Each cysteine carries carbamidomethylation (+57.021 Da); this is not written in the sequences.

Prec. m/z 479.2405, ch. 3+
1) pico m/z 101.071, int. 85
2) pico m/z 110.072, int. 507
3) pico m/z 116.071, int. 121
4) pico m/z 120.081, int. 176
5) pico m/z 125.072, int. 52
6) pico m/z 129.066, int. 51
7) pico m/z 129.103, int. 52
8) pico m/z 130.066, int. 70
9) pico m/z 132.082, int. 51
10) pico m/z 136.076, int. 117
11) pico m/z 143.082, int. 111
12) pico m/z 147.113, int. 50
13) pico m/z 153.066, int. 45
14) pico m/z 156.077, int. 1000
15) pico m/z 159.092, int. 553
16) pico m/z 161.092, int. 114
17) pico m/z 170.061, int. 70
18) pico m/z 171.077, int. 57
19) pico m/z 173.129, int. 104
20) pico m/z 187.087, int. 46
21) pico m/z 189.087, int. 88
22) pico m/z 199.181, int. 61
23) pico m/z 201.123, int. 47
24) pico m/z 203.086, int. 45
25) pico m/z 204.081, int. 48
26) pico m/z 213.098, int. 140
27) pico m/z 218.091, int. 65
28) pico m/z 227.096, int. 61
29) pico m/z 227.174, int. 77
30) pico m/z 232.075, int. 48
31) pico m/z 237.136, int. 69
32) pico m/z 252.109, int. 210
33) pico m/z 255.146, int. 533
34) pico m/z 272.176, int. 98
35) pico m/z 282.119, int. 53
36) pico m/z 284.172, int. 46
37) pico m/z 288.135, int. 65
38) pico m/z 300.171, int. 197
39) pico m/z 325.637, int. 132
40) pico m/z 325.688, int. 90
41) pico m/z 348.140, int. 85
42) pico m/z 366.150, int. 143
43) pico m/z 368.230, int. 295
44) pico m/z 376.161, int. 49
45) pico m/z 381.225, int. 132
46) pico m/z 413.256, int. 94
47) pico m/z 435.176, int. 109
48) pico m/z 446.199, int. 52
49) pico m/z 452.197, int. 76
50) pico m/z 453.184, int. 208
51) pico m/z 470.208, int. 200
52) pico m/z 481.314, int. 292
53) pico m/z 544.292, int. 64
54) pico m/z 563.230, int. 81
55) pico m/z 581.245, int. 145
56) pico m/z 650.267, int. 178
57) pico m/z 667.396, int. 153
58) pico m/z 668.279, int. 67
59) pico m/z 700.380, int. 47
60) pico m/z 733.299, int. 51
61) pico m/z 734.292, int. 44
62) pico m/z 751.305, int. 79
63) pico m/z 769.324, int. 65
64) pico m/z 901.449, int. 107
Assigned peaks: 156.077 y1, 255.146 y2, 368.230 y3, 481.314 y4, 667.396 y5, 252.109 b2, 366.150 b3, 453.184 b4, 227.096 b4(2+), 581.245 b5, 668.279 b6, 769.324 b7, 237.136 y2-H2O, 348.140 b3-H2O, 435.176 b4-H2O, 218.091 b4-H2O(2+), 563.230 b5-H2O, 282.119 b5-H2O(2+), 650.267 b6-H2O, 325.637 b6-H2O(2+), 376.161 b7-H2O(2+), 161.092 int(ST-CO), 171.077 int(ST-H2O), 189.087 int(ST), 199.181 int(II-CO), 227.174 int(II), 272.176 int(WI-CO), 288.135 int(TW), 300.171 int(WI), 413.256 int(WII), 101.071 Imm-Q, 110.072 Imm-H, 159.092 Imm-W
Peptide candidates: {"HNNSQSTWIIVH": 0.99}
Molecular formula: C63H94N20O19
Error: -0.5 ppm
Explained intensity: 71%
Backbone bonds with an ion: 10 of 11
From protein: Cytochrome b5 (CYB5A, P00174)
Protein's organism: Gallus gallus
Precursor neutral mass: 1434.700 Da
Specificity: one end was not made by the enzyme
Order not fixed by the main ion series: H1-N2

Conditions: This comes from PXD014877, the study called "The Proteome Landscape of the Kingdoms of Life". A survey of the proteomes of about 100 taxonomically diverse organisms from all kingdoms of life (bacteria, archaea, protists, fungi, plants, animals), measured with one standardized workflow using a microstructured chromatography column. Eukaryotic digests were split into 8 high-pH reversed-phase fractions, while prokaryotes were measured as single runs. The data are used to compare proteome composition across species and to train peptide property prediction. Sample details: organism: Gallus gallus; fraction: high-pH fraction 7. Cleavage enzyme: trypsin. MS/MS on Q Exactive, fragmentation by HCD.